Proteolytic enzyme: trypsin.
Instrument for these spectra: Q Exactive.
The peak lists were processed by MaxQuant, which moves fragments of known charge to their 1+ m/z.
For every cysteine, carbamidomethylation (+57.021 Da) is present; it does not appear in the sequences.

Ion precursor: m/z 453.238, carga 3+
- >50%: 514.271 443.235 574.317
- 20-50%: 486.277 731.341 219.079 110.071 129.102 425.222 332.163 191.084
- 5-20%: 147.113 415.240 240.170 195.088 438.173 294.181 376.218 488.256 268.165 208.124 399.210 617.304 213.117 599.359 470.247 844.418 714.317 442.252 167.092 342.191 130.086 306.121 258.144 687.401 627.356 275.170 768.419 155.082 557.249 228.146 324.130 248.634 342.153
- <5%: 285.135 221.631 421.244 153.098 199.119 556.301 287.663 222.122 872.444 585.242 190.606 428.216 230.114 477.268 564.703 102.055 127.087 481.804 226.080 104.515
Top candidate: RANTAINEGHFK, probability 99%
Theoretical neutral mass: 1356.6898 Da | Explained intensity: 65% | Backbone bonds with an ion: 9 of 11 | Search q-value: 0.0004 | Observed mass: 1356.692 Da
Assignments: 147.113 -> y1 | 294.181 -> y2 | 488.256 -> y4 | 617.304 -> y5 | 731.341 -> y6 | 844.418 -> y7 | 228.146 -> b2 | 342.191 -> b3 | 443.235 -> b4 | 222.122 -> b4++ | 514.271 -> b5 | 627.356 -> b6 | 129.102 -> y1-H2O | 130.086 -> y1-NH3 | 470.247 -> y4-H2O | 714.317 -> y6-NH3 | 425.222 -> b4-H2O | 213.117 -> b4-H2O++ | 248.634 -> b5-H2O++ | 415.240 -> a4 | 486.277 -> a5 | 599.359 -> a6 | 167.092 -> internal GH-CO | 195.088 -> internal GH | 285.135 -> internal HF | 306.121 -> internal EGH-H2O | 324.130 -> internal EGH | 342.153 -> internal GHF | 428.216 -> internal AINE | 438.173 -> internal NEGH | 102.055 -> E immonium | 110.071 -> H immonium